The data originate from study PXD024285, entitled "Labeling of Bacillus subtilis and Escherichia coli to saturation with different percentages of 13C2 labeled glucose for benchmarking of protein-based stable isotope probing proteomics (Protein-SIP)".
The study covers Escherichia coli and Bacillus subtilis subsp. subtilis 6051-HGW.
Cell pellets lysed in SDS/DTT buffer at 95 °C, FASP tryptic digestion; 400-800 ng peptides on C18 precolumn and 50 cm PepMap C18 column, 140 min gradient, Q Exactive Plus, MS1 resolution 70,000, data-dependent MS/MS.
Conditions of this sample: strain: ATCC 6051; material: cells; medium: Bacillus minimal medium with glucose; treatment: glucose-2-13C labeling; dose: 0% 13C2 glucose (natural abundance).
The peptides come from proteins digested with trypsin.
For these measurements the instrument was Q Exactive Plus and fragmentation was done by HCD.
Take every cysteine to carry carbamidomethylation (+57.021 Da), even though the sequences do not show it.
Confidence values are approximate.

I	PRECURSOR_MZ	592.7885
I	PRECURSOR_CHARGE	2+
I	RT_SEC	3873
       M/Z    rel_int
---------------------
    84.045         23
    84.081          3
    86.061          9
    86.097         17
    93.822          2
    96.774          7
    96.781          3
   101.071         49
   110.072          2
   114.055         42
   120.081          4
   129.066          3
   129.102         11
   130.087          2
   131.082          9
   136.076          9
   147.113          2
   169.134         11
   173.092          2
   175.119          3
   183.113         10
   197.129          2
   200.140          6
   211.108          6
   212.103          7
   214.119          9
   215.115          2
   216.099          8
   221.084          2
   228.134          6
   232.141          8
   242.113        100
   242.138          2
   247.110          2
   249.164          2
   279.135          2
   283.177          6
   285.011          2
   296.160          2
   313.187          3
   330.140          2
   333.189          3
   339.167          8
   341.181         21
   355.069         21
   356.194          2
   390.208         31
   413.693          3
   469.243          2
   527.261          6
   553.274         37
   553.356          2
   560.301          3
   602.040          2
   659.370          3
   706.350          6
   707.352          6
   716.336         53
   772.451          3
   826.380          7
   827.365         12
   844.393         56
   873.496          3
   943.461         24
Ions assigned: 175.119 y1 +R, 232.141 y2 +G, 333.189 y3 +T, 390.208 y4 +G, 553.274 y5 +Y, 716.336 y6 +Y, 844.393 y7 +Q, 943.461 y8 +V, 114.055 b1 +(+42.01)-A, 242.113 b2 +Q, 341.181 b3 +V, 469.243 b4 +Q, 215.115 y2-NH3, 826.380 y7-H2O, 827.365 y7-NH3, 413.693 y7-H2O++, 527.261 y9-H2O++, 86.061 a1, 214.119 a2, 313.187 a3, 200.140 internal QV-CO, 216.099 internal GTG, 228.134 internal QV, 356.194 internal QVQ, 84.045 immonium Q-NH3, 101.071 immonium Q, 136.076 immonium Y
Proposed sequence: (+42.01)-AQVQYYGTGR
Assignment confidence: 99%
Other candidates: none in contention
Elemental formula: C52H77N15O17; Monoisotopic mass: 1183.5622 Da; Precursor error: +0.2 ppm; Explained intensity: 75%; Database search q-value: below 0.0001; Protein match: Small ribosomal subunit protein uS9 (rpsI, P21470); Position in protein: 2-11; Order not shown by the fragments: none